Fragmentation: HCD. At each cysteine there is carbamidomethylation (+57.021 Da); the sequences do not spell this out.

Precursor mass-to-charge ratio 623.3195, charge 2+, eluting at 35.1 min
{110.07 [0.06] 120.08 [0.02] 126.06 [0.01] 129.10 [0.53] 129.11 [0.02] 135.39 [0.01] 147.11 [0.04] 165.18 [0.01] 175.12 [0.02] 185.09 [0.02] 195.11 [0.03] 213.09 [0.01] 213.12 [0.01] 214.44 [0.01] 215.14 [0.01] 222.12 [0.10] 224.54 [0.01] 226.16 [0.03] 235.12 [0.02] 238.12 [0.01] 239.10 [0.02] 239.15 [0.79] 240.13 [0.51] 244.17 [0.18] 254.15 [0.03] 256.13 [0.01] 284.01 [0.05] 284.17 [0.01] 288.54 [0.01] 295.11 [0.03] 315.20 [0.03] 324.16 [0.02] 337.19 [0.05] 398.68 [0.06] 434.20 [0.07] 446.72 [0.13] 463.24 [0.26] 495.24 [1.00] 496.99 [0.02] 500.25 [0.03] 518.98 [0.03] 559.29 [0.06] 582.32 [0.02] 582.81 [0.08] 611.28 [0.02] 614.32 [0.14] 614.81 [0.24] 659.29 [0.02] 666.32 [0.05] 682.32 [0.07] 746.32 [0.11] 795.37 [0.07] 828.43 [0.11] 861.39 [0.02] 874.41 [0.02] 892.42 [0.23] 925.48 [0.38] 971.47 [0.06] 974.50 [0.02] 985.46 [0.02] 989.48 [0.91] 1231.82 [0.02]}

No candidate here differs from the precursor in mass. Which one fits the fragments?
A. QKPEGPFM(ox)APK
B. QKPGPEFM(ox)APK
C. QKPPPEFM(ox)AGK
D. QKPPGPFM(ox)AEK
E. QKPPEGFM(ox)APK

E, sequence QKPPEGFM(ox)APK. Per candidate, the matched b and y ions number 8 for A, 8 for B, 8 for C, 7 for D and 10 for E.

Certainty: 0.99
Interpreted peaks: 120.08 [Imm-F], 129.10 [y1-18], 147.11 [y1], 195.11 [PP internal], 226.16 [y2-18], 239.15 [b2-18], 240.13 [b2-17], 244.17 [y2], 315.20 [y3], 324.16 [PPE internal], 337.19 [b3-17], 446.72 [y8(2+)], 463.24 [y9-64(2+)], 495.24 [y9(2+)], 559.29 [y10(2+)], 614.32 [prec-18(2+)], 614.81 [prec-17(2+)], 666.32 [y6], 795.37 [y7], 828.43 [y8-64], 874.41 [y8-18], 892.42 [y8], 925.48 [y9-64], 971.47 [y9-18], 989.48 [y9]